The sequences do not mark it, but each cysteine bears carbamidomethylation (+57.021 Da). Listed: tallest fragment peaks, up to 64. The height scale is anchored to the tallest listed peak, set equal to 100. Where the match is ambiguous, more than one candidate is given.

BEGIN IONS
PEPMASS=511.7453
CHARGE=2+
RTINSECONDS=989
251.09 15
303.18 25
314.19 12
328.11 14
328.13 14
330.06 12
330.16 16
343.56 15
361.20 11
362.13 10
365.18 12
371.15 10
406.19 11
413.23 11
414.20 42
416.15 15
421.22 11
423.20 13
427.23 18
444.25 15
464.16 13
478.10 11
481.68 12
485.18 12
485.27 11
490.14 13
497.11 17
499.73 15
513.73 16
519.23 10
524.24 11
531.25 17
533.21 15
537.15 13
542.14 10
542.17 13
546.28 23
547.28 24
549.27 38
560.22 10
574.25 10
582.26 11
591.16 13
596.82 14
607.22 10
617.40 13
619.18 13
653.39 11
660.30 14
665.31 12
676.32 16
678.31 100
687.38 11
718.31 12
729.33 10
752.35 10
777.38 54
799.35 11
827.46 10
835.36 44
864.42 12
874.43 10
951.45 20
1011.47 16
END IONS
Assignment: ASSVEECIK [99%]
Elemental formula: C41H71N11O17S
Theoretical neutral mass: 1021.4750 Da
Precursor mass error: +1.0 ppm
Matched intensity: 21%
Bond coverage: 5 of 8
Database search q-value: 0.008
Ion assignments:
549.27  y4
678.31  y5
777.38  y6
864.42  y7
951.45  y8

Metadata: The protein sample was treated with trypsin for digestion. Spectrometer: timsTOF Pro.